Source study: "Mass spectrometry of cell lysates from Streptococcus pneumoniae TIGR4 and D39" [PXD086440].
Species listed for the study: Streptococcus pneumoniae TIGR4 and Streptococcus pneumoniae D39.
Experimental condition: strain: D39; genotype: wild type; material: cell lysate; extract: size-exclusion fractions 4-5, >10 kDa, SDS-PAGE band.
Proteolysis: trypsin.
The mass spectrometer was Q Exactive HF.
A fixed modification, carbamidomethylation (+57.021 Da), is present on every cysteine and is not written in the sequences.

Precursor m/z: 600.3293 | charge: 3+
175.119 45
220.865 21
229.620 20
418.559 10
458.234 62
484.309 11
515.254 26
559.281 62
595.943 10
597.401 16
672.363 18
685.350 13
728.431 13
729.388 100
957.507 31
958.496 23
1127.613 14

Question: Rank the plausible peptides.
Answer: KIELLMNDLGITPADR - 0.99

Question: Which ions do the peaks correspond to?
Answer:
y1: 175.119
y4^2+: 229.620
y4: 458.234
b4: 484.309
y5: 559.281
b5: 597.401
y6: 672.363
b6: 728.431
y7: 729.388
b8: 957.507
b10: 1127.613

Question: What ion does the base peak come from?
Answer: What appears at m/z 729.388 is y7, namely the last 7 residues (GITPADR), charge 1+.

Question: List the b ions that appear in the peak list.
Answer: b4, b5, b6, b8 and b10.